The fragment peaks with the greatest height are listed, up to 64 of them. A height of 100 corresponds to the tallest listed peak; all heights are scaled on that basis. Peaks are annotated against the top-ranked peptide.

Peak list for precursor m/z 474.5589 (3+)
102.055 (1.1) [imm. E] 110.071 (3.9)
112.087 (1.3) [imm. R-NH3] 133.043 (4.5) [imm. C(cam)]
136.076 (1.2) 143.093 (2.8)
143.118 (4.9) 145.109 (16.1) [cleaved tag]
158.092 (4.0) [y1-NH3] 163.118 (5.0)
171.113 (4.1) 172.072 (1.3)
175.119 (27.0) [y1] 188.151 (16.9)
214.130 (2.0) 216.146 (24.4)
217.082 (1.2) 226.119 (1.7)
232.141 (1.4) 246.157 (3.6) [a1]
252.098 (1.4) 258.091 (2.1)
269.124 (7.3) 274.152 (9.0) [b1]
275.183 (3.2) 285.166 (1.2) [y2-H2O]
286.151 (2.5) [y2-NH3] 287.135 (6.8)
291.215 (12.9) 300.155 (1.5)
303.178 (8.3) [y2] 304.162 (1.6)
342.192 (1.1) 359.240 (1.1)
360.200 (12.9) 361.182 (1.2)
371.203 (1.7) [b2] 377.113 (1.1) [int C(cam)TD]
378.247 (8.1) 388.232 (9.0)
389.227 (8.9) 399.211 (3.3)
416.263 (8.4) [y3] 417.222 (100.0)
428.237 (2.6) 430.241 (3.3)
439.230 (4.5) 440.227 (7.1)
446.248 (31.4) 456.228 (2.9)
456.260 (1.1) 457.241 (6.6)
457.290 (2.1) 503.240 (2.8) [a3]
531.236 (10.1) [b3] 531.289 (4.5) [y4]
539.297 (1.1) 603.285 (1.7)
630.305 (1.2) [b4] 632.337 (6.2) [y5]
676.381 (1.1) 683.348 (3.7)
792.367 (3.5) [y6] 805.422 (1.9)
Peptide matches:
* (itraq4)-EPC(cam)VC(cam)TDLQR (confidence 0.99)
PTMs: an iTRAQ 4-plex tag on the N-terminus, carbamidomethylation on C3 and carbamidomethylation on C5; Precursor error: -0.8 ppm; Bonds covered: 9 of 9; Protein's organism: Mus musculus; Order not fixed by the main ion series: none

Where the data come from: The sample comes from Mus musculus. The sample: material: sperm; itraq mix: Cmtm4 knockout and wild type. The proteins underwent trypsin digestion. The instrument used was Q Exactive.